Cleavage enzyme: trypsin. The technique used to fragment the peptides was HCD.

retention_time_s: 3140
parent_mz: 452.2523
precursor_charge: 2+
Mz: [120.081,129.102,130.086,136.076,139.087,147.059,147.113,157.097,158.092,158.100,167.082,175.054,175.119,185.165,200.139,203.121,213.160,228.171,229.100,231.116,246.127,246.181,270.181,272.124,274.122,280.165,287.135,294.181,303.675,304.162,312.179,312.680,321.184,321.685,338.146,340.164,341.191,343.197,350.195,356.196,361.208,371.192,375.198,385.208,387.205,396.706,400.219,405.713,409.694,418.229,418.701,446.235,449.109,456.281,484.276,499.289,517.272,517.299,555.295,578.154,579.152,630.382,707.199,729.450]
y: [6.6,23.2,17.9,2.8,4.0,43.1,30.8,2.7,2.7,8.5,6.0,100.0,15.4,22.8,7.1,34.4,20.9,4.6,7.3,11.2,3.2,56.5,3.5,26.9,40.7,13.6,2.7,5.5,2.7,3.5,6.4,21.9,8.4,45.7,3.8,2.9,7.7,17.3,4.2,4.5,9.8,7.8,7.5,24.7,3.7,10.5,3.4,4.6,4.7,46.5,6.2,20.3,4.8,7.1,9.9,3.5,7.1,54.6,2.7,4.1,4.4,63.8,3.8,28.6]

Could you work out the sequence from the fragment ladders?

From precursor m/z 452.2523 and charge 2+, the neutral mass comes to 902.490 Da.

Reading from the C-terminal end, the y series starts at water plus a proton (19.018):
y1 147.113: +128.095 = K
y2 246.181: +99.068 = V
y3 361.208: +115.027 = D
y4 418.229: +57.021 = G
y5 517.299: +99.070 = V
y6 630.382: +113.083 = L/I
y7 729.450: +99.068 = V
Last y ion to MH+: 174.05 = maybe S + S

b series, N-terminal end first, starting from the mass of a proton (1.007):
b(n) 175.054: +174.047 = maybe S + S
b(n) 274.122: +99.068 = V
b(n) 387.205: +113.083 = L/I

That gives (174.047 Da)VLVGDVK; these steps do not settle the rest. Any L could be I.

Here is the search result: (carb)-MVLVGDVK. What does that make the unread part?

The gap of 174.047 is (carb)-M, calculated 174.046.
The peptide's calculated mass is 902.490 Da.

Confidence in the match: 0.99
Assignments: 147.113 y1; 246.181 y2; 361.208 y3; 418.229 y4; 517.299 y5; 630.382 y6; 729.450 y7; 175.054 b1; 274.122 b2; 387.205 b3; 129.102 y1-H2O; 130.086 y1-NH3; 228.171 y2-H2O; 343.197 y3-H2O; 400.219 y4-H2O; 499.289 y5-H2O; 147.059 a1; 246.127 a2; 157.097 int. VG; 185.165 int. VL-CO; 213.160 int. VL; 270.181 int. LVG; 272.124 int. VGD; 371.192 int. VGDV; 385.208 int. LVGD